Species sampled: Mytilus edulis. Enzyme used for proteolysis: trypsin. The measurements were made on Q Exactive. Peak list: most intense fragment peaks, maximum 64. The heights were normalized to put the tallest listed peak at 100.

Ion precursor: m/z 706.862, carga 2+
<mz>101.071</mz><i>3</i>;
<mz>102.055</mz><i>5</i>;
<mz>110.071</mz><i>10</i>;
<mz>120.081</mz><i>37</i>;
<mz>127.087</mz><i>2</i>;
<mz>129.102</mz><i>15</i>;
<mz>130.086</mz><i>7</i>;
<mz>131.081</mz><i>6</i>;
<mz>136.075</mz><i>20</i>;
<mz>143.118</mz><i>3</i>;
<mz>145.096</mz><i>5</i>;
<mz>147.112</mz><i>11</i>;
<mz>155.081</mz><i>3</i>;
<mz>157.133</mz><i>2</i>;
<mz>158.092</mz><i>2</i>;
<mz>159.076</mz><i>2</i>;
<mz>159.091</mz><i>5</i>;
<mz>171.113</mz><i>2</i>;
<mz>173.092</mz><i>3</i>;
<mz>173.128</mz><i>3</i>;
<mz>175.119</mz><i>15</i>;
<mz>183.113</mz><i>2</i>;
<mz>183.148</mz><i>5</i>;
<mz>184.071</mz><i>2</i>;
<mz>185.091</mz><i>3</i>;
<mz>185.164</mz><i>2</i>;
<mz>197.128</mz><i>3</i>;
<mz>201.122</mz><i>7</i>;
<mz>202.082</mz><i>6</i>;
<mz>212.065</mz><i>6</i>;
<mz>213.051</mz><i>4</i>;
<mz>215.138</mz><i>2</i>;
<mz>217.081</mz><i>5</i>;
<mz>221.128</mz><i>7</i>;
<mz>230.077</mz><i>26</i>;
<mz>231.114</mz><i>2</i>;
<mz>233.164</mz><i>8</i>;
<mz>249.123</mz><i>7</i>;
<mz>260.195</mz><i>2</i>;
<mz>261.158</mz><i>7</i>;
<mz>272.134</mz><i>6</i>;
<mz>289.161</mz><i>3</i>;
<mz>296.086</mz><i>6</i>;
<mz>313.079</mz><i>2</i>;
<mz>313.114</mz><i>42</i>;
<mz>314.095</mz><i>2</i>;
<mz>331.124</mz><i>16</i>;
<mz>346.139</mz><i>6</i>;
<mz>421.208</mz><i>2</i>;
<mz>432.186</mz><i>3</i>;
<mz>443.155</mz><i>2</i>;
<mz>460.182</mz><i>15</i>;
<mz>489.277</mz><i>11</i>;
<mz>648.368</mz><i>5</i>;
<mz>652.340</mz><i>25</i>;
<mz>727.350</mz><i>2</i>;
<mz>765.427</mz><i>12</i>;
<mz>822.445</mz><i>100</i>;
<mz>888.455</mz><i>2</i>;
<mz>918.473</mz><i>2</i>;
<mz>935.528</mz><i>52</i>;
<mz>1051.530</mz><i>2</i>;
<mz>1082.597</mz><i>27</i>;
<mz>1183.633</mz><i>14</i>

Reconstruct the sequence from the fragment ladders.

Converting the precursor at m/z 706.862 (2+) to neutral mass gives 1411.709 Da.

Starting from water plus a proton (19.018), the y series reads from the C-terminus:
y1 175.119: +156.101 = R
y2 289.161: +114.042 = N
y4 489.277: +200.116 = maybe L/I + S, or T + V; order not shown
y5 652.340: +163.063 = Y
y6 765.427: +113.087 = L/I
y7 822.445: +57.018 = G
y8 935.528: +113.083 = L/I
y9 1082.597: +147.069 = F
y10 1183.633: +101.036 = T
Gap between the last y ion and the whole peptide (MH+): 229.08 = maybe D + N; order not shown

The b ladder begins at 1.007 (a proton) and is read from the N-terminus:
b2 230.077: +229.070 = maybe D + N; order not shown
b3 331.124: +101.047 = T

The steps fix [229.070]TFLGLY[200.116]NR, where a mass stands for residues that they leave open. Mass does not tell L from I, so L stands for either.

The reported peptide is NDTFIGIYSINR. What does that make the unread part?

ND accounts for the 229.070 gap (calc. 229.070).
SI accounts for the 200.116 gap (calc. 200.116).
Peptide mass: 1411.710 Da (calculated).

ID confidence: near certain
Identified fragments:
imm F	120.081
imm Y	136.075
int(IG-28)	143.118
y1-17	158.092
int(IG)	171.113
int(SI-28)	173.128
y1	175.119
int(SI-18)	183.113
int(SI)	201.122
a2	202.082
b2-18	212.065
b2-17	213.051
int(DT)	217.081
int(TF-28)	221.128
b2	230.077
int(TF-18)	231.114
int(FI-28)	233.164
int(TF)	249.123
int(FI)	261.158
y2-17	272.134
y2	289.161
b3-18	313.114
b3-17	314.095
b3	331.124
int(GIYS)	421.208
b4-18	460.182
y4	489.277
y5	652.340
y6	765.427
y7	822.445
y8	935.528
y9	1082.597
y10	1183.633